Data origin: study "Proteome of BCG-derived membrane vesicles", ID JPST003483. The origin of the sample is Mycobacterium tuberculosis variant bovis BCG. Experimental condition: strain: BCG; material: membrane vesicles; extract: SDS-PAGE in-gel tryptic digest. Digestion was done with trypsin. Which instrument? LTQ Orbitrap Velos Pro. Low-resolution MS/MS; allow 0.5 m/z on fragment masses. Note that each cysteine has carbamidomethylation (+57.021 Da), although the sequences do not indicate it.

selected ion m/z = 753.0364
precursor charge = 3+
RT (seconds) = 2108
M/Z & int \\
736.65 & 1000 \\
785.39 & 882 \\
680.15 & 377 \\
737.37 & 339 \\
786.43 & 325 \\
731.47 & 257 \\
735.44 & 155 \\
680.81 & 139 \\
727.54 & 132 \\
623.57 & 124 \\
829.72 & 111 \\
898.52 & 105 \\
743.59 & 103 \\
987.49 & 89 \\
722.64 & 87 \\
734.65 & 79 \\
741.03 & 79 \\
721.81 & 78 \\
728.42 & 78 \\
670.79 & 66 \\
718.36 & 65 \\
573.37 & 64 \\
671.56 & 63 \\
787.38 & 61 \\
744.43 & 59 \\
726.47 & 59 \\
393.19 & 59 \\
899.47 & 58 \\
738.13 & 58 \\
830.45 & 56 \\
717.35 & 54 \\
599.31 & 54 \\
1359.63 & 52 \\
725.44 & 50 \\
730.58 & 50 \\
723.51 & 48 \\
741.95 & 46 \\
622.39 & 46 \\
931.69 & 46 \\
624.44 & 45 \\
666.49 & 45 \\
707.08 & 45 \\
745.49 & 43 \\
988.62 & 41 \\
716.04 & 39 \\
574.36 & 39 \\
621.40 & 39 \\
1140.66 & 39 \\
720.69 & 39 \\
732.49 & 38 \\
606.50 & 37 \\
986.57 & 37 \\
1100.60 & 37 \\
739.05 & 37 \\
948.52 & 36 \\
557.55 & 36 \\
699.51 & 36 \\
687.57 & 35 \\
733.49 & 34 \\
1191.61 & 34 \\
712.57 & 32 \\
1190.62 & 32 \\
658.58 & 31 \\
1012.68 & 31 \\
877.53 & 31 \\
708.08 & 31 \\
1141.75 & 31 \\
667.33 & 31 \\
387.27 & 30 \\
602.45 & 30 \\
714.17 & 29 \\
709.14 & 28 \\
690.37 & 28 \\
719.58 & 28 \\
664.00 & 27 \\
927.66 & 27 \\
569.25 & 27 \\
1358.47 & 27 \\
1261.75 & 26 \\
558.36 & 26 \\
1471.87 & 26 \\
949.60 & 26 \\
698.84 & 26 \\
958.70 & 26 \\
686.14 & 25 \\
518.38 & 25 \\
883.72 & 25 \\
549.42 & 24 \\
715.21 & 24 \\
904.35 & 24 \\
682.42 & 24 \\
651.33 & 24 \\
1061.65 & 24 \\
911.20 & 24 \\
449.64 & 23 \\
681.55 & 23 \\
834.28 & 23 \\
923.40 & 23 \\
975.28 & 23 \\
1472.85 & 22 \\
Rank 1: GFQ[Deamidated]SIHESDMLLLPDPETAR
Assignment confidence: 15%
Alternatives: GFQSIHESDMLLLPDPETAR with an M+1 precursor 10%
Precursor neutral mass: 2256.087 Da
Peak annotations, taking the likeliest candidate:
ion	m/z
b13²⁺	736.65
y7	785.39
b12²⁺	680.15
y7+i	786.43
b11²⁺	623.57
y8	898.52
y5	573.37
y8+i	899.47
b12	1359.63